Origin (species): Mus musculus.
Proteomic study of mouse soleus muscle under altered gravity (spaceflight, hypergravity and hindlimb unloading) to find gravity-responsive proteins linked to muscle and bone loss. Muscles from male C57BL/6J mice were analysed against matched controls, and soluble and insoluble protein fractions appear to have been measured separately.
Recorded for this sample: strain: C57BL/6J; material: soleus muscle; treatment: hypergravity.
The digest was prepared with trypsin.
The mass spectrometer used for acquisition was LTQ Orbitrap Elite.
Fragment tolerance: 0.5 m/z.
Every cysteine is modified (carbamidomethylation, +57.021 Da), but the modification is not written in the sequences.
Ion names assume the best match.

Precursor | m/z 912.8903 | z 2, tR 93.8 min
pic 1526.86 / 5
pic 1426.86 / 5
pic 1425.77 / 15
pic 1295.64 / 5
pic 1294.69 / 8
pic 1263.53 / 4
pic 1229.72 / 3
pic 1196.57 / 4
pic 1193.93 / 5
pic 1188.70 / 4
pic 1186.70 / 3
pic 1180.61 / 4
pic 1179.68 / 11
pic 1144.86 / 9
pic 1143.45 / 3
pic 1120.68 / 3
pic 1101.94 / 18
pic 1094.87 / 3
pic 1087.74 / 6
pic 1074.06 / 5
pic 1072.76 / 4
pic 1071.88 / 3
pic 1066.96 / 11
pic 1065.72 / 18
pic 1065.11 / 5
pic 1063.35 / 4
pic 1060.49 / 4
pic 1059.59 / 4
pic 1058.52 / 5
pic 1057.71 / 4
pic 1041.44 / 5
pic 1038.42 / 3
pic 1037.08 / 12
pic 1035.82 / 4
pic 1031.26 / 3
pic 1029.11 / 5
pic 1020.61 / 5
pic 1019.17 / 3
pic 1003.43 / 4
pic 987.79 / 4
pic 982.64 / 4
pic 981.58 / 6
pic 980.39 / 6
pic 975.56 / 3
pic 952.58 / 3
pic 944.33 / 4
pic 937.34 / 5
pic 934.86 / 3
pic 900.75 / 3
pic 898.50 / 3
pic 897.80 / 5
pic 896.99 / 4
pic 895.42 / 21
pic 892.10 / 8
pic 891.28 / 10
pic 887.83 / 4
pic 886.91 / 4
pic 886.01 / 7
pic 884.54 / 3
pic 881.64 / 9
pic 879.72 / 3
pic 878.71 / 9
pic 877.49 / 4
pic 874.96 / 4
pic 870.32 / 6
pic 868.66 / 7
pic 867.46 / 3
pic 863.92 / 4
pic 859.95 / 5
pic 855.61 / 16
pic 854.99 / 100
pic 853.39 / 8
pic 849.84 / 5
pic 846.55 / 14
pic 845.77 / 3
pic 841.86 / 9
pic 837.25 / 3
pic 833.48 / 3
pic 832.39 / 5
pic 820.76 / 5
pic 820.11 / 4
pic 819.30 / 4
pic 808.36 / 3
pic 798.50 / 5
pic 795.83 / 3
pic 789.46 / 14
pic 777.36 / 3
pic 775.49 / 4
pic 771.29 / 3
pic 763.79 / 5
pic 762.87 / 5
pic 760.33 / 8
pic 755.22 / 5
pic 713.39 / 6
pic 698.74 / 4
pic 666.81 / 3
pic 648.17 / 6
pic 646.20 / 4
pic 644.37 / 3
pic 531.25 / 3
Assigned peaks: 531.25 (y4), 760.33 (y6), 1196.57 (y10), 881.64 (b8), 952.58 (b9), 1065.72 (b10), 1179.68 (b11), 1294.69 (b12), 1425.77 (b13), 1526.86 (b14), 775.49 (y7-H3PO4), 846.55 (y8-H3PO4), 1180.61 (b11 M+1), 1295.64 (b12 M+1), 1426.86 (b13 M+1)
Peptide candidates:
- AISDELDHALNDMTS[+79.9663]I [95%]
Modified residues: phosphorylation on S15
Monoisotopic mass: 1823.7649 Da
Bonds covered: 8 of 15
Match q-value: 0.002
Protein: Tropomyosin alpha-3 chain (Tpm3, P21107)
Species: Mus musculus
Residues the ladder does not order: A1-L6, D7-H8, S15-I16